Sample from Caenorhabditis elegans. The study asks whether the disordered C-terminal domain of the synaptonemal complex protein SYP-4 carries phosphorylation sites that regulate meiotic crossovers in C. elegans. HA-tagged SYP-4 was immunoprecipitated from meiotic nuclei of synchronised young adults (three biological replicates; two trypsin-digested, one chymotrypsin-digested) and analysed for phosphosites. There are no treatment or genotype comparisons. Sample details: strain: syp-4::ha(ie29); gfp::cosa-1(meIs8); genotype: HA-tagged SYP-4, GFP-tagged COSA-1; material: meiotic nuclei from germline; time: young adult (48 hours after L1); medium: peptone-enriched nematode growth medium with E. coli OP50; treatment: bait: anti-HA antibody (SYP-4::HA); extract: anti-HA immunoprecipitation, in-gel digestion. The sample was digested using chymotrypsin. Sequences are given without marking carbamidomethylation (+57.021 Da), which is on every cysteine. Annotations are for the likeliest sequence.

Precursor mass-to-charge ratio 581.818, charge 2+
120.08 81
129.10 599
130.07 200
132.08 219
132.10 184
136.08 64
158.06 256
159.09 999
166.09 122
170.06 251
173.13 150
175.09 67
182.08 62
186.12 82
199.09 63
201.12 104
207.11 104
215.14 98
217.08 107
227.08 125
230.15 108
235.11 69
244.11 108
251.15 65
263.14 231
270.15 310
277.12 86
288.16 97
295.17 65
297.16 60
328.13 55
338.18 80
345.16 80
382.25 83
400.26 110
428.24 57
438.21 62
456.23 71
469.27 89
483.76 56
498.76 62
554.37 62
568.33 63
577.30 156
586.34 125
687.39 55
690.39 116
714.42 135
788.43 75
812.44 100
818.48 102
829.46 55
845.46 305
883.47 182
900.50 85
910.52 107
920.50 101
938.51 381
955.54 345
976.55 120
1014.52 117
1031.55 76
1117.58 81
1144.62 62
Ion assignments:
132.10 y1+ +I
263.14 y2+ +M
577.30 y5+ +KDA
690.39 y6+ +I
818.48 y7+ +K
976.55 y9+ +GT
244.11 b2+ +WG
345.16 b3+ +T
586.34 b5+ +KI
829.46 b7+ +KD
900.50 b8+ +A
1031.55 b9+ +M
456.23 b4-NH3+
568.33 b5-H2O+
812.44 b7-NH3+
883.47 b8-NH3+
1014.52 b9-NH3+
400.26 internal GTKI
159.09 immonium W
Interpretation: WGTKIKDAMI (prob. 0.99)
Formula: C53H87N13O14S
Calculated monoisotopic mass: 1161.6216 Da
Bond coverage: 8 of 9
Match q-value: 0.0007
Source protein: Chymotrypsinogen A (P00766)
Position in protein: 172-181
Species: Bos taurus
Measured neutral mass: 1161.621 Da
Stretches of unproven order: K6-D7